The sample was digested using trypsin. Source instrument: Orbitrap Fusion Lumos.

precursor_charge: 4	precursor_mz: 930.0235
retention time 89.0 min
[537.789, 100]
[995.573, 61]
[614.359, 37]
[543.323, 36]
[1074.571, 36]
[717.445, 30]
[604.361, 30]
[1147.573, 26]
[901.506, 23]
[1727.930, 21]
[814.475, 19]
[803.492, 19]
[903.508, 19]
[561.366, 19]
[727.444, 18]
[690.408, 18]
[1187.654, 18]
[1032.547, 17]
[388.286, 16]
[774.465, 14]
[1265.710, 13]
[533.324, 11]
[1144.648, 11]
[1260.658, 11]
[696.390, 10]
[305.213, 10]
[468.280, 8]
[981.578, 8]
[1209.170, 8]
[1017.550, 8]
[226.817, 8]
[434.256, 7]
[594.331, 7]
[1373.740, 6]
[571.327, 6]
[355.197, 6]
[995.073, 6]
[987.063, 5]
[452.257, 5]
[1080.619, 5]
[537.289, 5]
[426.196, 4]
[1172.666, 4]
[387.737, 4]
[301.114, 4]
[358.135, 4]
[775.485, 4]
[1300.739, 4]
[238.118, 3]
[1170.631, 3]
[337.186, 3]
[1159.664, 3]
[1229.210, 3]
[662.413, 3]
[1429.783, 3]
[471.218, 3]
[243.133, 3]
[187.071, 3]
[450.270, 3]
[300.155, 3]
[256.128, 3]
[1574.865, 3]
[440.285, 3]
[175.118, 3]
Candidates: {"[+304.2071]-EVALGENGIIEGAK[+304.2071]PGTVLIDMSSIAPLASR": "99%"}
Modified residues: a TMTpro tag on the N-terminus and a TMTpro tag on K14 | Molecular formula: C151[13C]14H280N38[15N]4O51S | Calculated monoisotopic mass: 3716.0679 Da | Precursor mass error: -0.8 ppm | Explained intensity: 73% | Neutral mass: 3716.065 Da | Order not shown by the fragments: G12-A13, P15-V18, P27-S30
Peak assignments:
[537.789, 100] "none"
[995.573, 61] "b14++"
[614.359, 37] "y6"
[543.323, 36] "y5"
[1074.571, 36] "b8"
[717.445, 30] "b4"
[604.361, 30] "b3"
[1147.573, 26] "y11"
[901.506, 23] "y9"
[1727.930, 21] "y17"
[814.475, 19] "y8"
[803.492, 19] "none"
[903.508, 19] "b6"
[561.366, 19] "int. GAK[+304.2071]"
[727.444, 18] "y7"
[690.408, 18] "int. EGAK[+304.2071]"
[1187.654, 18] "b9"
[1032.547, 17] "y10"
[388.286, 16] "none"
[774.465, 14] "b5"
[1265.710, 13] "y22++"
[533.324, 11] "b2"
[1144.648, 11] "y20++"
[1260.658, 11] "y12"
[696.390, 10] "none"
[305.213, 10] "tag ion"
[468.280, 8] "int. PGTVL"
[981.578, 8] "none"
[1209.170, 8] "y21++"
[1017.550, 8] "b7"
[226.817, 8] "none"
[434.256, 7] "b1"
[594.331, 7] "none"
[1373.740, 6] "y13"
[571.327, 6] "none"
[355.197, 6] "int. PGTV"
[995.073, 6] "none"
[987.063, 5] "b14-NH3++"
[452.257, 5] "none"
[1080.619, 5] "y18++"
[537.289, 5] "none"
[426.196, 4] "none"
[1172.666, 4] "b18++"
[387.737, 4] "none"
[301.114, 4] "int. GEN"
[358.135, 4] "int. GENG"
[775.485, 4] "none"
[1300.739, 4] "b10"
[238.118, 3] "int. PGT-H2O"
[1170.631, 3] "b9-NH3"
[337.186, 3] "none"
[1159.664, 3] "a9"
[1229.210, 3] "b19++"
[662.413, 3] "none"
[1429.783, 3] "b11"
[471.218, 3] "none"
[243.133, 3] "int. IE"
[187.071, 3] "int. GE"
[450.270, 3] "none"
[300.155, 3] "int. LGE"
[256.128, 3] "int. PGT"
[1574.865, 3] "none"
[440.285, 3] "none"
[175.118, 3] "y1"